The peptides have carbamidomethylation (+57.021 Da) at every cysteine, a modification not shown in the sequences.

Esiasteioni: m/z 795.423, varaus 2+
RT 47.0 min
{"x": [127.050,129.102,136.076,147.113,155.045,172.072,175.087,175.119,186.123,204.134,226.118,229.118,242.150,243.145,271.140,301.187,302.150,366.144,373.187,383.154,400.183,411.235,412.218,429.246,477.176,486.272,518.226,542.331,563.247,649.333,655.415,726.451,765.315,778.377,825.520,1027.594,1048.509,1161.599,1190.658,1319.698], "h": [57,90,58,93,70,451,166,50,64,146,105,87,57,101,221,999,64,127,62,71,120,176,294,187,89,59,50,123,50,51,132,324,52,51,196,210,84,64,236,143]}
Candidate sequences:
* GNVEYW[Oxidation]VALIQPGK 90%
Modifications: oxidation on W6
Elemental formula: C74H112N18O21
Theoretical neutral mass: 1588.8249 Da
Explained intensity: 91%
Cleavages seen: 12 of 13
Residues whose order the peaks leave open: G1-N2
Annotation: 301.187 is y3, 172.072 is b2, 726.451 is y7, 412.218 is y4-NH3, 1190.658 is y10, 271.140 is b3, 1027.594 is y9, 825.520 is y8, 429.246 is y4, 411.235 is y4-H2O, 204.134 is y2, 1319.698 is y11, 655.415 is y6, 366.144 is internal YW[Oxidation], 542.331 is y5, 400.183 is b4, 226.118 is internal QP, 243.145 is a3, 147.113 is y1, 129.102 is y1-H2O, 229.118 is internal VE, 1048.509 is b9, 383.154 is b4-NH3, 155.045 is b2-NH3, 186.123 is y2-H2O, 302.150 is internal W[Oxidation]V, 1161.599 is b10, 373.187 is internal W[Oxidation]VA, 486.272 is internal W[Oxidation]VAL, 136.076 is Y immonium, 242.150 is internal IQ, 765.315 is b6, 563.247 is b5

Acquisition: Digestion of the proteins employed trypsin. Fragmentation used: HCD.